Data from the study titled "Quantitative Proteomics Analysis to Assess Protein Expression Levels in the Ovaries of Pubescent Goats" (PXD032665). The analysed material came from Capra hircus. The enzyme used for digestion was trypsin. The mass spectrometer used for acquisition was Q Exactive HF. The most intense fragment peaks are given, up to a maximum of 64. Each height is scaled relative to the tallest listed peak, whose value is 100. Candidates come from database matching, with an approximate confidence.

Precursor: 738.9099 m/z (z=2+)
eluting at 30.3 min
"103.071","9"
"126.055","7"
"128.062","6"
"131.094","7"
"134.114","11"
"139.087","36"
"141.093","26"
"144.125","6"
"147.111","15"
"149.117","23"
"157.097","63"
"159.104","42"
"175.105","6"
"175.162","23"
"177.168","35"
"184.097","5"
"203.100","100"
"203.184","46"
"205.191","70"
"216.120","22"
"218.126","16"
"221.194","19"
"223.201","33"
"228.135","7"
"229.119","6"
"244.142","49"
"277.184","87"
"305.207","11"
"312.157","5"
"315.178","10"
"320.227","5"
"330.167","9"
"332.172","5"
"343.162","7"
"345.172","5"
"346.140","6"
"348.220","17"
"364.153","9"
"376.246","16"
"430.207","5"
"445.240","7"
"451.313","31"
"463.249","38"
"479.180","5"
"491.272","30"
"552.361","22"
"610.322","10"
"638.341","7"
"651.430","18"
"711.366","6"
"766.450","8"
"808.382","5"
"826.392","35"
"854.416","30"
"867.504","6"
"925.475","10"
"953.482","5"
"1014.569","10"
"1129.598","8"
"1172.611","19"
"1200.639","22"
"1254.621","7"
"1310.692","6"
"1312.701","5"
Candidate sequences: {"[iTRAQ8plex]-NYEDVTK[iTRAQ8plex]": "probable"}
Formula: C51[13C]14H105N15[15N]2O21 | Theoretical neutral mass: 1475.8081 Da | Error: -2.0 ppm | Source protein: Replication protein A subunit (RPA1, A0A452G6Q8) | Position in protein: 326-332 | Protein's organism: Capra hircus | Neutral mass: 1475.805 Da
Peak labels: {"y1": 451.313, "y2": 552.361, "y3": 651.430, "y4": 766.450, "b3": 711.366, "b4": 826.392, "b5": 925.475, "b4-H2O": 808.382}